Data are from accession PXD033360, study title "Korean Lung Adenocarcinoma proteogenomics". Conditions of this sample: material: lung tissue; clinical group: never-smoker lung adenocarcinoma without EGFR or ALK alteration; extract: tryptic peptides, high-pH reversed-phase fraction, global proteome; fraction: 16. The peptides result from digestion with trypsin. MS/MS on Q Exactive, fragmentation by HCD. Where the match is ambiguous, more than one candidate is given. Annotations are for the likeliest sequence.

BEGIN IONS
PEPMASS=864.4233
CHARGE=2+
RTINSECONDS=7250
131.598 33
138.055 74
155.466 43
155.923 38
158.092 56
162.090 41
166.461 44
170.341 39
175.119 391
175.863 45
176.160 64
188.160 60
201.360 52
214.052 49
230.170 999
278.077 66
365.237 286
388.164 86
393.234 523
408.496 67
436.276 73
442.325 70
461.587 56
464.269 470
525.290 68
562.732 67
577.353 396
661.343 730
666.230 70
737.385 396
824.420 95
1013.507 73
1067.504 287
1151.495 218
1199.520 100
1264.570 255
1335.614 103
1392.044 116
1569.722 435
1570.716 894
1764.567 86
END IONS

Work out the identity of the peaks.
175.119 (y(1)), 661.343 (y(5)), 1151.495 (y(9)), 1264.570 (y(10)), 1335.614 (y(11)), 393.234 (b(1)), 464.269 (b(2)), 577.353 (b(3)), 737.385 (b(4)), 824.420 (b(5)), 1067.504 (b(7)), 158.092 (y(1)-NH3), 365.237 (a(1)), 436.276 (a(2)), 388.164 (int C[Carbamidomethyl]QV), 230.170 (intact tag)

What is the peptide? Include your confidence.
[TMT6plex]-YALC[Carbamidomethyl]SQDC[Carbamidomethyl]QVVR
Confidence: near certain, 99%